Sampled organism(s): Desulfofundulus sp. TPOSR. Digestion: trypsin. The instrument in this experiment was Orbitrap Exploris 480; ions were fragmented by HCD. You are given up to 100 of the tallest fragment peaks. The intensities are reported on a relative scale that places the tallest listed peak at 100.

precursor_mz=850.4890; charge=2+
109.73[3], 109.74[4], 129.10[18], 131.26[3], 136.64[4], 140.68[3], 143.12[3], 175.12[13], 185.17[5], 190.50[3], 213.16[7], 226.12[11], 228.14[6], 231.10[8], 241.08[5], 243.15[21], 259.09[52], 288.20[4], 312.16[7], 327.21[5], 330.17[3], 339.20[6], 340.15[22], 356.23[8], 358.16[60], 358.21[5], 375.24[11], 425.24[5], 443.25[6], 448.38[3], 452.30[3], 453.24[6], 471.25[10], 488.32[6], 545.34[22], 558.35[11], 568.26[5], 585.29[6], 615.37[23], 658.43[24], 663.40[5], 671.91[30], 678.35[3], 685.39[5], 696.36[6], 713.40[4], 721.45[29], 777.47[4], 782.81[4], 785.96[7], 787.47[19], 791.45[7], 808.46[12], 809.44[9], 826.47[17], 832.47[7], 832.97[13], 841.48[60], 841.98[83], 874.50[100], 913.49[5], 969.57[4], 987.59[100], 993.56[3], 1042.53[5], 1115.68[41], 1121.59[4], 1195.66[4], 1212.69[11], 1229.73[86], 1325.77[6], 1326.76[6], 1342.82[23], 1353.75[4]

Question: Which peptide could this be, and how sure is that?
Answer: EEVINKLSELGLSLR
Estimated confidence: 99%

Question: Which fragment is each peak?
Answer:
874.50,y8
987.59,y9
1229.73,y11
841.98,prec-NH3^2
358.16,b3
841.48,prec-H2O^2
259.09,b2
1115.68,y10
671.91,y12^2
721.45,y13^2
658.43,y6
615.37,y11^2
1342.82,y12
545.34,y5
340.15,b3-H2O
243.15,int(NK)
787.47,y7
826.47,b7
175.12,y1
808.46,b7-H2O
558.35,y10^2
375.24,y3
1212.69,y11-NH3
471.25,b4
809.44,b7-NH3
231.10,a2
356.23,int(INK)
213.16,int(VI)
785.96,y14^2
488.32,y4
453.24,b4-H2O
228.14,int(IN)
696.36,b6-NH3
585.29,b5
1325.77,y12-NH3
443.25,a4
185.17,int(VI-CO)
327.21,int(VIN)
241.08,b2-H2O
568.26,b5-NH3
663.40,y12-NH3^2
358.21,y3-NH3
969.57,y9-H2O
288.20,y2
330.17,a3

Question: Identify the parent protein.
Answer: DNA-directed RNA polymerase subunit alpha (rpoA, A0A1M6GAI9, Desulfofundulus thermosubterraneus), residues 297 to 311.

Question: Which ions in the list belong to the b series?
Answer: b2, b3, b4, b5 and b7.